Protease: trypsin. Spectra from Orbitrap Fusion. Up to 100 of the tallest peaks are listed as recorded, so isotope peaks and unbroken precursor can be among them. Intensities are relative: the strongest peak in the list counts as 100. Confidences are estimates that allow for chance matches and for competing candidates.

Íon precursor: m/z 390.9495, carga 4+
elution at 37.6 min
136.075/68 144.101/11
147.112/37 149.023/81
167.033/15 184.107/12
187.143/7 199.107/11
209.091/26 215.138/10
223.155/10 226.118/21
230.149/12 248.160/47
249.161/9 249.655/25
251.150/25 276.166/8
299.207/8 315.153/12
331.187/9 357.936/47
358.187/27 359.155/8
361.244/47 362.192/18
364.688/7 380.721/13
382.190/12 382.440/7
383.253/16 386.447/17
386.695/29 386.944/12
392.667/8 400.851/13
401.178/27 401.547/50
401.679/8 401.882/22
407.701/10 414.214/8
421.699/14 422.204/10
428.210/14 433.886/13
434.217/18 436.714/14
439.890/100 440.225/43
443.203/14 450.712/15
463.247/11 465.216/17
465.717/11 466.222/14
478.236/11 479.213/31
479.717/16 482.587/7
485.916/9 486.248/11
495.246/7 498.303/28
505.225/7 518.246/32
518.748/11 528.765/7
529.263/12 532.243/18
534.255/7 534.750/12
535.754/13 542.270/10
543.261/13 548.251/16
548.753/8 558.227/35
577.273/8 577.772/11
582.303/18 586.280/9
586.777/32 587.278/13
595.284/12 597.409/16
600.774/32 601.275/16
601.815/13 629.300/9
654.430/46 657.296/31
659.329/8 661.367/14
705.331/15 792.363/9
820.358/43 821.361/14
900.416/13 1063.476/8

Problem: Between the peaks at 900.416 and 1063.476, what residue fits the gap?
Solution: It works out to 163.060, which fits tyrosine (Y) (residue mass 163.063).

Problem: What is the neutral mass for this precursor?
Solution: It is 1559.769 Da, since (m/z − 1.00728) × 4 gives that value.

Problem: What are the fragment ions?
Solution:
147.112 → y1
248.160 → y2
361.244 → y3
498.303 → y4
249.655 → y4^2
661.367 → y5
331.187 → y5^2
380.721 → y6^2
601.815 → y10^2
401.547 → y10^3
659.329 → y11^2
439.890 → y11^3
482.587 → y12^3
362.192 → y12^4
359.155 → b3
401.178 → b7^2
900.416 → b8
450.712 → b8^2
1063.476 → b9
532.243 → b9^2
600.774 → b10^2
400.851 → b10^3
230.149 → y2-H2O
226.118 → b2-H2O
392.667 → b7-NH3^2
386.447 → precursor-H2O^4
386.695 → precursor-NH3^4
187.143 → int LT-CO
215.138 → int LT
223.155 → int HL-CO
251.150 → int HL
414.214 → int YHL
443.203 → int DGNR
136.075 → immonium Y
249.161 → y2 M+1
386.944 → precursor-NH3^4 M+1
401.679 → b7^2 M+1
401.882 → y10^3 M+1
440.225 → y11^3 M+1
601.275 → b10^2 M+1

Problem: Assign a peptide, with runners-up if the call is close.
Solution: DKDGNRDVYHLTK
Confidence: very strong